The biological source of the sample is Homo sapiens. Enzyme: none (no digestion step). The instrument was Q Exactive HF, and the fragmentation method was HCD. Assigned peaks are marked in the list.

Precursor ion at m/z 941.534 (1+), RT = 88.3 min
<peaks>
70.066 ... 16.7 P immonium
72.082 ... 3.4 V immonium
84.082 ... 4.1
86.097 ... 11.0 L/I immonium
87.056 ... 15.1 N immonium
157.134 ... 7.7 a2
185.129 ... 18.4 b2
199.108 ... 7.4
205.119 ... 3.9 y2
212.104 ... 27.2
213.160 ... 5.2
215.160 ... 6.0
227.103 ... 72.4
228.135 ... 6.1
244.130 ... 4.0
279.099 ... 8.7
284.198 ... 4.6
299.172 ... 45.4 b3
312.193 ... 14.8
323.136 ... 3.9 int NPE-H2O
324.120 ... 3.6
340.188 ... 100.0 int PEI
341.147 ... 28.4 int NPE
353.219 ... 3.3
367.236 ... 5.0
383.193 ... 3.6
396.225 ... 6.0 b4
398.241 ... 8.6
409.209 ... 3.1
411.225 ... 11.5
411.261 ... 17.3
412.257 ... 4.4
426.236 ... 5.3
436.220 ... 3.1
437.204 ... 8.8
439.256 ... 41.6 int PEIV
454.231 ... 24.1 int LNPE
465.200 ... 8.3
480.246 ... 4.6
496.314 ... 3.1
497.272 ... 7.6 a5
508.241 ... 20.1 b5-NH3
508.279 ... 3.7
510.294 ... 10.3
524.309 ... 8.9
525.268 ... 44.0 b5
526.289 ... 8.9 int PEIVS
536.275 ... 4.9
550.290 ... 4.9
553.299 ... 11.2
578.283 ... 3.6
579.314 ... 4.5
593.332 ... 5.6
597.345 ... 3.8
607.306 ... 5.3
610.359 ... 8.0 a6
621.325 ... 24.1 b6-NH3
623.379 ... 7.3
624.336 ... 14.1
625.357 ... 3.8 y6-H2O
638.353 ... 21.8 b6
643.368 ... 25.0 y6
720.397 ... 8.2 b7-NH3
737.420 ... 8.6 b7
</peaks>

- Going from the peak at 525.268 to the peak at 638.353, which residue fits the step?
  The two peaks differ by 113.085; this matches leucine or isoleucine (L/I), residue mass 113.084.

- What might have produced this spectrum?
  - ALNPEIVSV | 99%

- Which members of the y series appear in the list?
  y2 and y6.

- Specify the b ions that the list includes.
  b2, b3, b4, b5, b6 and b7.

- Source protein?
  Phosphatidylinositol N-acetylglucosaminyltransferase subunit A (PIGA, P37287), residues 197 to 205.